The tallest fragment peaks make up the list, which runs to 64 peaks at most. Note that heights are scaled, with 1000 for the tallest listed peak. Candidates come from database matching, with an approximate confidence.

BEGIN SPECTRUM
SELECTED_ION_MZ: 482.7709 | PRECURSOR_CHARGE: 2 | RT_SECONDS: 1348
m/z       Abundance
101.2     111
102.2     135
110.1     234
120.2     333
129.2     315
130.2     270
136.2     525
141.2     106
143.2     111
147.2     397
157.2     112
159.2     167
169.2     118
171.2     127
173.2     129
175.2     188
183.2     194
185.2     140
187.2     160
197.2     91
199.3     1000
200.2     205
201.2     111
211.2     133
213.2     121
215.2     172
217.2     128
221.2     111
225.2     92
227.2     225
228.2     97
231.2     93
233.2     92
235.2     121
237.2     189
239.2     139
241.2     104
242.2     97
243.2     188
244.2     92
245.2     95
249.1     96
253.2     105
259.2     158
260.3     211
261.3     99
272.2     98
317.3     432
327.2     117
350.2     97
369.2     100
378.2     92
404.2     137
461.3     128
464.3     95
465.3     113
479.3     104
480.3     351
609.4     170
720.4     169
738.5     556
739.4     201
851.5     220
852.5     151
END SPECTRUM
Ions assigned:
y1-H2O 129.2
imm(Y) 136.2
y1 147.2
a2 199.3
b2 227.2
y2-NH3 243.2
y2 260.3
y3 317.3
y4 480.3
y5 609.4
y6-H2O 720.4
y6 738.5
y6 isotope 739.4
y7 851.5
y7 isotope 852.5
Call: LLEEYGLK (0.99)
Theoretical neutral mass: 963.5277 Da | Mass error: -0.5 ppm | Backbone bonds with an ion: 7 of 7 | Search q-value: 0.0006 | Protein: Dihydrolipoamide acetyltransferase component of pyruvate dehydrogenase complex (551631, A0A7M7R8J0) | Location: 325-332 | Precursor neutral mass: 963.527 Da

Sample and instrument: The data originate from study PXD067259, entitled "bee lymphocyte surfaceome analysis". The sample was sourced from Apis mellifera. Sample conditions: material: hemocytes; extract: cell-surface tryptic shaving peptides. Proteolysis: trypsin. Spectra from Orbitrap Exploris 240, fragmentation method HCD. Fragment masses are of low resolution, good to about 0.5 m/z.